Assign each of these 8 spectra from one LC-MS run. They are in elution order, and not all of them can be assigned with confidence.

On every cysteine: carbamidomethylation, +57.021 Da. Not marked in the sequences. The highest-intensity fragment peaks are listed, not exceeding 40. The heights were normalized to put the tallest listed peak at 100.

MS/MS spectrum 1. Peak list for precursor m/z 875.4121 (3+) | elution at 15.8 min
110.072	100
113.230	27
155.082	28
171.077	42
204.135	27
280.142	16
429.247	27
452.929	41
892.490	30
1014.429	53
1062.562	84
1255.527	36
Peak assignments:
110.072 imm(H)
155.082 internal-GP
171.077 internal-P(+15.99)G
204.135 y2
429.247 y5
892.490 y10
1014.429 b11
1062.562 y12
1255.527 b14
Interpretation: GDRGENGSP(+15.99)GAP(+15.99)GAP(+15.99)GHP(+15.99)GPP(+15.99)GPVGPAGK
Probability correct: 0.35
Other contenders: something else, probability 0.65

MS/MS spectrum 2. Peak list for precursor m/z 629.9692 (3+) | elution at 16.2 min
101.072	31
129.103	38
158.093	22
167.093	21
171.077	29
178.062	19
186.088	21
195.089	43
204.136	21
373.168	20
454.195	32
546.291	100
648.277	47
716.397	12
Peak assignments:
101.072 imm(Q)
129.103 y1-H2O
158.093 internal-QG-CO
167.093 a2
171.077 internal-P(+15.99)G
186.088 internal-QG
195.089 b2
204.136 y2
373.168 b8++
454.195 internal-P(+15.99)GP(+15.99)P(+15.99)G
546.291 y6
648.277 b7
716.397 y8
Interpretation: GHP(+15.99)GP(+15.99)P(+15.99)GPP(+15.99)GEQGLP(+15.99)GTAGK
Probability correct: 0.35
Other contenders: something else, probability 0.65

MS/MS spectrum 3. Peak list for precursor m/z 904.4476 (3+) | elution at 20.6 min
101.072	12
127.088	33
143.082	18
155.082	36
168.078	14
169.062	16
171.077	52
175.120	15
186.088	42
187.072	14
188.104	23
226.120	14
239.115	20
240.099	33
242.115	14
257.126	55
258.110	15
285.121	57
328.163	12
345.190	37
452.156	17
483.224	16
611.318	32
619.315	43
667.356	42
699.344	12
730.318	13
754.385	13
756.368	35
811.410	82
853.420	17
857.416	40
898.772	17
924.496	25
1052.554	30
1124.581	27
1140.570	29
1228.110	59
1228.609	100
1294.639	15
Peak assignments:
101.072 a1
127.088 internal-PG-CO
143.082 internal-P(+15.99)G-CO
155.082 internal-PG
168.078 b2-H2O
169.062 b2-NH3
171.077 internal-P(+15.99)G
175.120 y1
186.088 b2
187.072 internal-GE
226.120 internal-GAP
239.115 b3-H2O
240.099 b3-NH3
257.126 b3
258.110 internal-AGE
328.163 y3-NH3
345.190 y3
619.315 y13++
699.344 y7
756.368 y8
857.416 y9
898.772 precursor-NH3+++
1140.570 y12
1228.110 y27++
1228.609 y27++ 13C
1294.639 y14
Interpretation: QGAPGASGDRGPP(+15.99)GPVGPP(+15.99)GLTGPAGEP(+15.99)GR
Probability correct: 0.15
Other contenders: QGAP(+15.99)GASGDRGPPGPVGPP(+15.99)GLTGPAGEP(+15.99)GR, probability 0.15; something else, probability 0.70

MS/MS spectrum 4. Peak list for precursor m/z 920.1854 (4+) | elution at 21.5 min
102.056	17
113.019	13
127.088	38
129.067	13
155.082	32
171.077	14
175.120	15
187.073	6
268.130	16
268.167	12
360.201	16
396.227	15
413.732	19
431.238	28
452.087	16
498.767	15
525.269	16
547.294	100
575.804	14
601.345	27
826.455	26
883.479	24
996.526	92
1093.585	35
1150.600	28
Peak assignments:
102.056 imm(E)
127.088 internal-PG-CO
129.067 b2
155.082 internal-PG
171.077 internal-P(+15.99)G
175.120 y1
187.073 internal-GE
268.130 internal-GPP(+15.99)
268.167 internal-PGL
360.201 y3
396.227 internal-PGLQ
413.732 y8++
431.238 y4
498.767 y10++
525.269 b6
547.294 y11++
575.804 y12++
601.345 y6
826.455 y8
883.479 y9
996.526 y10
1093.585 y11
1150.600 y12
Interpretation: AGEPGLQGPAGPP(+15.99)GEKGEPGDDGPSGAEGPP(+15.99)GPQGLAGQR
Probability correct: 0.15
Other contenders: AGEPGLQGPAGPPGEKGEP(+15.99)GDDGPSGAEGPP(+15.99)GPQGLAGQR, probability 0.15; something else, probability 0.70

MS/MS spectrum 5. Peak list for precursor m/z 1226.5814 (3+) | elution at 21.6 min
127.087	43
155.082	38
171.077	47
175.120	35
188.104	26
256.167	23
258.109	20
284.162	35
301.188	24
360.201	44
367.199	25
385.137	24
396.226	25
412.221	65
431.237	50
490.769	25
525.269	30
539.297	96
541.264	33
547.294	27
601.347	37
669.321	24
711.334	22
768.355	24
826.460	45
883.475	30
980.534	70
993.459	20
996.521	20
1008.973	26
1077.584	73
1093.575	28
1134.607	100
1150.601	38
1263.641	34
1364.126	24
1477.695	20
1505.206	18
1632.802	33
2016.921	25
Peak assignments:
127.087 internal-GP-CO
155.082 internal-GP
171.077 internal-P(+15.99)G
175.120 y1
258.109 b3
284.162 internal-P(+15.99)GL
360.201 y3
385.137 internal-PGDD
396.226 internal-LQGP
412.221 internal-P(+15.99)GLQ
431.237 y4
490.769 y10++
525.269 internal-PP(+15.99)GEK
539.297 y11++
541.264 b6
601.347 y6
669.321 b7
826.460 y8
883.475 y9
980.534 y10
1008.973 y22++
1077.584 y11
1134.607 y12
1263.641 y13
1364.126 y29++
1505.206 y33++
1632.802 y18
2016.921 y22
Interpretation: AGEP(+15.99)GLQGPAGPP(+15.99)GEKGEPGDDGPSGAEGPPGPQGLAGQR
Probability correct: 0.35
Other contenders: something else, probability 0.65

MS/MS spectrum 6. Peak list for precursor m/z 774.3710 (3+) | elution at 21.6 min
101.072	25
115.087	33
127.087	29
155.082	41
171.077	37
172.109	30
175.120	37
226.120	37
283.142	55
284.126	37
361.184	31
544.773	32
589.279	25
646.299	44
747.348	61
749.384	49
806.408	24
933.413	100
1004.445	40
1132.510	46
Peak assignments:
101.072 imm(Q)
127.087 internal-GP-CO
155.082 internal-GP
171.077 internal-GP(+15.99)
175.120 y1
226.120 internal-PQ
283.142 internal-GPQ
284.126 internal-GP(+15.99)P(+15.99)
361.184 y3
589.279 y5
646.299 y6
747.348 y7
933.413 y9
1004.445 y10
1132.510 y12
Interpretation: TGP(+15.99)P(+15.99)GPP(+15.99)GVVGPQGAAGETGPMGER
Probability correct: 0.10
Other contenders: TGPP(+15.99)GP(+15.99)P(+15.99)GVVGPQGAAGETGPMGER, probability 0.10; TGPP(+15.99)GPP(+15.99)GVVGP(+15.99)QGAAGETGPMGER, probability 0.10; something else, probability 0.70

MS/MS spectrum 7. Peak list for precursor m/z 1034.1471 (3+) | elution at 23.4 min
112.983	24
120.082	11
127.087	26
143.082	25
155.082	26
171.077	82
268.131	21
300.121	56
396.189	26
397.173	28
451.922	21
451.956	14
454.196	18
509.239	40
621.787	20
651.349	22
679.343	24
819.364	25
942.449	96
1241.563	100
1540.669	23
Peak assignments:
120.082 imm(F)
268.131 internal-GP(+15.99)P
300.121 internal-P(+15.99)GE
396.189 internal-P(+15.99)GPQ
397.173 internal-PP(+15.99)GE
509.239 internal-P(+15.99)GP(+15.99)PGA
651.349 a8
679.343 b8
819.364 y17++
942.449 y10
1241.563 y13
1540.669 y16
Interpretation: GLP(+15.99)GP(+15.99)PGAP(+15.99)GPQGFQGPP(+15.99)GEP(+15.99)GEP(+15.99)GASGPMGPR
Probability correct: 0.20
Other contenders: GLP(+15.99)GPP(+15.99)GAP(+15.99)GPQGFQGPP(+15.99)GEP(+15.99)GEPGASGPM(+15.99)GPR, probability 0.15; something else, probability 0.65

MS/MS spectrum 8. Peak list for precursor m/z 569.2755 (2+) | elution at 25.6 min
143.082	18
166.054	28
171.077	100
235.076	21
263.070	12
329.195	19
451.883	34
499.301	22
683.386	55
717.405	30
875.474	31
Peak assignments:
235.076 a2
263.070 b2
329.195 y3
499.301 y5
717.405 y7
875.474 y9
Interpretation: DM(+15.99)SAFAGLGPR
Probability correct: 0.90
Other contenders: none in contention

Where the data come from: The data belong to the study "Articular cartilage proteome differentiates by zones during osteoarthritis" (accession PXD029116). Organism(s): Homo sapiens. Sample conditions: material: articular cartilage; extract: superficial zone. The proteins had been digested by trypsin. The peptides were measured on Q Exactive.